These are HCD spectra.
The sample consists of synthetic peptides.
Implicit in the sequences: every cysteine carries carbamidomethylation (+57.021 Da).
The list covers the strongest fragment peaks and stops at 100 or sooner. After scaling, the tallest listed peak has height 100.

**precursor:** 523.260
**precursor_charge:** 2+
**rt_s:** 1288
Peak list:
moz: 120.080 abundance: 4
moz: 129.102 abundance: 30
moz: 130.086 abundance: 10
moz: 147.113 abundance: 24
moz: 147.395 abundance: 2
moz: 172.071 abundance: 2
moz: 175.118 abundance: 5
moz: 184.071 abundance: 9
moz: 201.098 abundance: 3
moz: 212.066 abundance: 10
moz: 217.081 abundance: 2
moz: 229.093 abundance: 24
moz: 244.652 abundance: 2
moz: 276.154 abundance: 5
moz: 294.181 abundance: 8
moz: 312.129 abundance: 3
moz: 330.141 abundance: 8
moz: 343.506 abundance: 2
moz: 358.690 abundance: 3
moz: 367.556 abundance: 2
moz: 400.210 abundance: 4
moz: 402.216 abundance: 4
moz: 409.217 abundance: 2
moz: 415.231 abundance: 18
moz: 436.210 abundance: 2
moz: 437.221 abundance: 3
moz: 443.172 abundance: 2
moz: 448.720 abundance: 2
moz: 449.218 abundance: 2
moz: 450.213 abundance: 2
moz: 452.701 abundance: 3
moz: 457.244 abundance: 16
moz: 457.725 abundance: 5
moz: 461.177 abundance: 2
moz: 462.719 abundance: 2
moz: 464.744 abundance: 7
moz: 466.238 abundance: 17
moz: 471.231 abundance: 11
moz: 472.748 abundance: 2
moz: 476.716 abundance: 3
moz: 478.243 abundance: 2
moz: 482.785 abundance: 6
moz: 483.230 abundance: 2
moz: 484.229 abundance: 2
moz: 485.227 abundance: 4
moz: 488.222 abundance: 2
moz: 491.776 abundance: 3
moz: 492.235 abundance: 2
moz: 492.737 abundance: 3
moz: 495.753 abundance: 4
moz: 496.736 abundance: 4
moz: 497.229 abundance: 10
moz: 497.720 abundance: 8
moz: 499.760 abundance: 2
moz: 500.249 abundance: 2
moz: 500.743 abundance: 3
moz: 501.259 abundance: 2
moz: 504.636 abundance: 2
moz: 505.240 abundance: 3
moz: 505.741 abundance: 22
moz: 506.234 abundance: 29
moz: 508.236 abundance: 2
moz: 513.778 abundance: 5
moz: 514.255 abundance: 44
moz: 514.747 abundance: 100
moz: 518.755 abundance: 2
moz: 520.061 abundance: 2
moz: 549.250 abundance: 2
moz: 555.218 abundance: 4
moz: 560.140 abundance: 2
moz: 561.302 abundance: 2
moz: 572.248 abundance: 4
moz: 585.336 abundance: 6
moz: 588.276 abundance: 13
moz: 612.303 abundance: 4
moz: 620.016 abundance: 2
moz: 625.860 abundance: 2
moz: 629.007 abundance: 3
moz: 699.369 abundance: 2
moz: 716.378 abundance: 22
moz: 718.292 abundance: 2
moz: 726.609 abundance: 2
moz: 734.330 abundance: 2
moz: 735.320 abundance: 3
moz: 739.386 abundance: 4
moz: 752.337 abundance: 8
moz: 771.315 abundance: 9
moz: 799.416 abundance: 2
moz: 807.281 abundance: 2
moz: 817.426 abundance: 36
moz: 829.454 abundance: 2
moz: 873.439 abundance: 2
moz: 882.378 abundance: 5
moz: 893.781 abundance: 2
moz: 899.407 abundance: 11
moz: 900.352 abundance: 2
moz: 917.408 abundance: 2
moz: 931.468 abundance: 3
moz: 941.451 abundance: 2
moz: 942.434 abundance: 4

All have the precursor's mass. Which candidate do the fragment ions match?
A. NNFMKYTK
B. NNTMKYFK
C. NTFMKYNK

B

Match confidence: firm, 99%
Peak annotations: precursor-NH3++ (514.75), precursor-H2O++ (514.26), y6+ (817.43), y1-H2O+ (129.10), y1+ (147.11), b2+ (229.09), y5+ (716.38), y7++ (466.24), y3+ (457.24), b7+ (899.41), y1-NH3+ (130.09), b2-NH3+ (212.07), y2+ (294.18), b6+ (752.34), b3+ (330.14), y4+ (585.34), y7-NH3++ (457.73), b7-NH3+ (882.38), immonium F (120.08), y6-H2O++ (400.21), b5-NH3+ (572.25), y7+ (931.47), y5++ (358.69), a2+ (201.10), b3-H2O+ (312.13), b4-H2O+ (443.17), b4+ (461.18), y6++ (409.22), b6-H2O+ (734.33), y6-H2O+ (799.42)